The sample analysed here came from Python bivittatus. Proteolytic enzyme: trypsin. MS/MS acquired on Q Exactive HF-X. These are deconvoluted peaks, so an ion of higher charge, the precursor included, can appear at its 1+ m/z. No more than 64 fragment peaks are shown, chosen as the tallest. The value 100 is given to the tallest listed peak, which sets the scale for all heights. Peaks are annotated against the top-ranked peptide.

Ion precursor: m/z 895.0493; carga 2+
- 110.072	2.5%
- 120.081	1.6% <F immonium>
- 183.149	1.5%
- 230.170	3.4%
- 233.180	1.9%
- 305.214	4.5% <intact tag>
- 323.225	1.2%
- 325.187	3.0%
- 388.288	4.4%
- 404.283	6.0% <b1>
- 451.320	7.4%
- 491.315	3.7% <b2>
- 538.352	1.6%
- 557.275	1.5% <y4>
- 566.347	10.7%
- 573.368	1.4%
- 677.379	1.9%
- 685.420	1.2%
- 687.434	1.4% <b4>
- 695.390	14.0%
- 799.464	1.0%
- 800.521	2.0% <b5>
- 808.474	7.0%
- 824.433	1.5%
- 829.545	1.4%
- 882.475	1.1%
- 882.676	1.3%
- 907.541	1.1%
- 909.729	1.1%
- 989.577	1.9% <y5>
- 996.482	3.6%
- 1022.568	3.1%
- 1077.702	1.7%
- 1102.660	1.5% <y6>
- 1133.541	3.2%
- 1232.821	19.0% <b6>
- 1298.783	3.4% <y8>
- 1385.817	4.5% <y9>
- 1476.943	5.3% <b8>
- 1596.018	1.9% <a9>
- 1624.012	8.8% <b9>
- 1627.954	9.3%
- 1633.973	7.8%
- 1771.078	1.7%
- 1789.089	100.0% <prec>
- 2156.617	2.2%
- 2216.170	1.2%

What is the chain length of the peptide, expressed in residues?
Length: 10 residues.

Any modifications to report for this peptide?
Yes, this peptide carries a TMTpro tag on the N-terminus and a TMTpro tag on K6.

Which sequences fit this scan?
#1 [+304.2071]-VSPVLK[+304.2071]PFFF, probability 0.99

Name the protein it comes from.
Uncharacterized protein LOC103061691 (LOC103061691, A0A9F2WDM0), residues 468 to 477.

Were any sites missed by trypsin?
There are none.